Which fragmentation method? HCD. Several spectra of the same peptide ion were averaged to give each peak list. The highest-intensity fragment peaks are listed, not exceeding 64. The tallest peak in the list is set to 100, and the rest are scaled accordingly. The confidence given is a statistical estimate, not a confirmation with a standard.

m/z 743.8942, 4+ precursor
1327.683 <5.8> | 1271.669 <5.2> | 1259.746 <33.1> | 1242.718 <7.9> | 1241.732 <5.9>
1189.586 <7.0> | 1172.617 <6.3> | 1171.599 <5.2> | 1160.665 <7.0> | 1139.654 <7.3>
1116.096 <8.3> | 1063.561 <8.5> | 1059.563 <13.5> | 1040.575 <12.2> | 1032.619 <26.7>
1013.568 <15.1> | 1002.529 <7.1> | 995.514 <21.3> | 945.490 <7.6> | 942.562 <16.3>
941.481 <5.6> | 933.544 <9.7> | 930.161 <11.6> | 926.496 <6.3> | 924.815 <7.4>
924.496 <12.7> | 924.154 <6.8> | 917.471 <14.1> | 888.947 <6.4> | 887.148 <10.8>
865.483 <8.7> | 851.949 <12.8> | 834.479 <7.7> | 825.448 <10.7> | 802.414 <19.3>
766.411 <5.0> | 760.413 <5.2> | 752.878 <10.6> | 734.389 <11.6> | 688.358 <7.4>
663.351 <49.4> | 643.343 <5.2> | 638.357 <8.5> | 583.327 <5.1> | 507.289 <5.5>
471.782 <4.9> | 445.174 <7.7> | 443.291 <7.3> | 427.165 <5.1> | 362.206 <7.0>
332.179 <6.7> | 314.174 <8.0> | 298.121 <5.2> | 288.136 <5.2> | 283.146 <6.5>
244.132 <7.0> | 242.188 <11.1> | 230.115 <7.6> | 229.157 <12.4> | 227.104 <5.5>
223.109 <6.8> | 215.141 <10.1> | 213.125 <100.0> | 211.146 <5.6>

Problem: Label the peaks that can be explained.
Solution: y3 +SQK at 362.21, y6 +PGF at 663.35, y6^2 at 332.18, y7 +A at 734.39, y12^2 at 688.36, y13^2 +E at 752.88, y14^2 +V at 802.41, y15^2 +V at 851.95, y16^2 +M at 917.47, y18^2 +GV at 995.51, y19^2 +K at 1059.56, y20^2 +L at 1116.10, y23^3 +WEI at 887.15, y24^3 +E at 930.16, b3 +ALE at 314.17, b10 at 1139.65, b18^2 at 1063.56, GVM internal at 288.14, EWE-18 internal at 427.17, EWE internal at 445.17

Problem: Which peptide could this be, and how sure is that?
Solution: ALEWEILKGVMVVEERENIAPGFSQK (99%)

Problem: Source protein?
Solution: Iron uptake system component EfeO (efeO, P0AB24), residues 64 to 89.

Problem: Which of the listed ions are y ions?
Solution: y3, y6, y7, y12, y13, y14, y15, y16, y18, y19, y20, y23 and y24.

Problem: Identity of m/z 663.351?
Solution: The signal at m/z 663.351 corresponds to y6, namely the last 6 residues (PGFSQK), charge 1+.

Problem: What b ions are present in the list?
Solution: b3, b10 and b18.